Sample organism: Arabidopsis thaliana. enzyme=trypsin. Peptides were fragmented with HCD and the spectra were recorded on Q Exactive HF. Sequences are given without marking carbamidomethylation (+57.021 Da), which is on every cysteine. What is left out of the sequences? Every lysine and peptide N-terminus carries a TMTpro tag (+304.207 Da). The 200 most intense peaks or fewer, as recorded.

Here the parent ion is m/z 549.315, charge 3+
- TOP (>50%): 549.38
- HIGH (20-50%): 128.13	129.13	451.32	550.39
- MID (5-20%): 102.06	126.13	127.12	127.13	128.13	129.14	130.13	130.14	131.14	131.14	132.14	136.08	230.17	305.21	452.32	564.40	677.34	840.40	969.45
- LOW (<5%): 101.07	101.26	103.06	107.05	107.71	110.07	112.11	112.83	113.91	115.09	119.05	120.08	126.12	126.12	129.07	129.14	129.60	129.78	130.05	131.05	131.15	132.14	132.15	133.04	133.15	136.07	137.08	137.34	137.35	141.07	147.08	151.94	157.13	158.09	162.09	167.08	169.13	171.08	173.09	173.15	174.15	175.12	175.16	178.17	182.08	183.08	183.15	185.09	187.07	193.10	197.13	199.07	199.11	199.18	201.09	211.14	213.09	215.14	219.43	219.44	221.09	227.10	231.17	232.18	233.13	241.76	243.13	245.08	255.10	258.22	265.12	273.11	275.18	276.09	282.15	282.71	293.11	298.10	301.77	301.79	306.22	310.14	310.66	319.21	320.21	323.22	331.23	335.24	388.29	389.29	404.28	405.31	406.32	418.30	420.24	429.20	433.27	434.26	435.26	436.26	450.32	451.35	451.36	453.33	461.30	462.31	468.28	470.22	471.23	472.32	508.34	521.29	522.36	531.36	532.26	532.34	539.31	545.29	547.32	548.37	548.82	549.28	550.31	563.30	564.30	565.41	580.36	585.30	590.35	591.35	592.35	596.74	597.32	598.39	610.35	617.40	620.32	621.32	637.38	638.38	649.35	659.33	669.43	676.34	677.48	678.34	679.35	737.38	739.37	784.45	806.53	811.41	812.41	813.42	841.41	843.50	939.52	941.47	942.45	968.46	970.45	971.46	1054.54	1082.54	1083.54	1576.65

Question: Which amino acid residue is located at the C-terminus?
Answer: Lysine, K.

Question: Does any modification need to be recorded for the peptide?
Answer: None.

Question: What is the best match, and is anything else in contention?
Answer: EEGGYEIIK
Confidence: 99%

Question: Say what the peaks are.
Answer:
ion	m/z
y1	451.32
tag reporter	128.13
tag reporter	129.13
tag reporter	131.14
imm Y	136.08
tag reporter	130.14
tag reporter	130.13
tag reporter	129.14
b4	677.34
tag reporter	132.14
tag reporter	128.13
tag reporter	126.13
y2	564.40
tag reporter	131.14
tag reporter	127.12
tag reporter	127.13
b6	969.45
y1 isotope	452.32
b5	840.40
intact tag	305.21
imm E	102.06
b6 isotope	970.45
b4 isotope	678.34
a5	812.41
b1	434.26
y2 isotope	565.41
y3	677.48
b2	563.30
intact tag isotope	306.22
b3	620.32
tag reporter	132.15
b5 isotope	841.41
imm Y isotope	137.08
int(EI-CO)	215.14
int(YE)	293.11
int(GY-CO)	193.10
a5 isotope	813.42
tag reporter	133.15
a4	649.35
b4-H2O	659.33
tag reporter	131.15
tag reporter	132.14
b7	1082.54
b4 2nd isotope	679.35
tag reporter	126.12
tag reporter	129.14
int(EG)	187.07
b3 isotope	621.32
int(EI)	243.13
b6 2nd isotope	971.46
b1 isotope	435.26
b7 isotope	1083.54
b2 isotope	564.30
a7	1054.54
int(YE-CO)	265.12
y4	806.53
b2-H2O	545.29
int(GY)	221.09
y1 2nd isotope	453.33
tag reporter	126.12
y2++	282.71
imm E isotope	103.06

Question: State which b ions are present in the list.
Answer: b1, b2, b3, b4, b5, b6 and b7.

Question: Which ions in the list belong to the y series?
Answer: y1, y2, y3 and y4.

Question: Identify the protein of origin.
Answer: Glutamine synthetase cytosolic isozyme 1-1 (GLN1-1, Q56WN1), residues 259 to 267 (shared; other genes: 6).